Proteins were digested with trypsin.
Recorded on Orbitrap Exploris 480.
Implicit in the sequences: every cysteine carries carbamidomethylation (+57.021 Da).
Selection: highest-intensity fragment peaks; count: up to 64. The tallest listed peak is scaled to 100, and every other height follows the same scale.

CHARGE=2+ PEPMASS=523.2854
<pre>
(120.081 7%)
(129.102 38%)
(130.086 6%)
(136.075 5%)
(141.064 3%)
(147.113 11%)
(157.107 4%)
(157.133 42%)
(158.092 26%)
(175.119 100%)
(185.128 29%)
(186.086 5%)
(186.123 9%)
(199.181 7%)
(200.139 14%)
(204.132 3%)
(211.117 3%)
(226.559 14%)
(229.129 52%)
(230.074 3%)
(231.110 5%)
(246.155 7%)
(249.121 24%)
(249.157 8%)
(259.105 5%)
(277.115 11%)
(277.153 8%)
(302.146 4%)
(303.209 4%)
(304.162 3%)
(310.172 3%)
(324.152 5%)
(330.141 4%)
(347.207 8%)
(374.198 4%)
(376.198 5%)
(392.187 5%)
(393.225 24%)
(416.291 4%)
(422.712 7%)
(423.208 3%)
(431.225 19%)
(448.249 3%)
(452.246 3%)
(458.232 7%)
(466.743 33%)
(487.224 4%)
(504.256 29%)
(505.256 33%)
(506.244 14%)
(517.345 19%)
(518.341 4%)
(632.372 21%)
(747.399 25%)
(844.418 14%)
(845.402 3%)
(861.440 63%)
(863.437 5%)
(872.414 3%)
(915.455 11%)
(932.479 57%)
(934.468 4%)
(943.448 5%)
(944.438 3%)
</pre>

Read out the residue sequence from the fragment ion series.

From precursor m/z 523.2854 and charge 2+, the neutral mass comes to 1044.556 Da.

y series, read from the C-terminus, starting from water plus a proton (19.018):
y1 175.119: +156.101 = R
y ion 517.345: +342.226 = a gap that this step does not resolve
y ion 632.372: +115.027 = D
y ion 747.399: +115.027 = D
y ion 861.440: +114.041 = N
y ion 932.479: +71.039 = A
Subtract the last y ion from the whole peptide (MH+): 113.08 = L/I

Putting the steps together: LANDD[gap 342.226]R. This is not a full sequence. L = Leu or Ile.

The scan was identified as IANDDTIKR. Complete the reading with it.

TIK weighs 342.227, for the gap of 342.226.
Peptide mass: 1044.556 Da (calculated).

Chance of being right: 0.99
Matched peaks:
- 157.107: y1-H2O
- 157.133: a2
- 158.092: y1-NH3
- 175.119: y1
- 185.128: b2
- 186.086: internal-AN
- 422.712: y7-NH3²⁺
- 431.225: y7²⁺
- 458.232: y8-NH3²⁺
- 466.743: y8²⁺
- 517.345: y4
- 632.372: y5
- 747.399: y6
- 844.418: y7-NH3
- 861.440: y7
- 915.455: y8-NH3
- 932.479: y8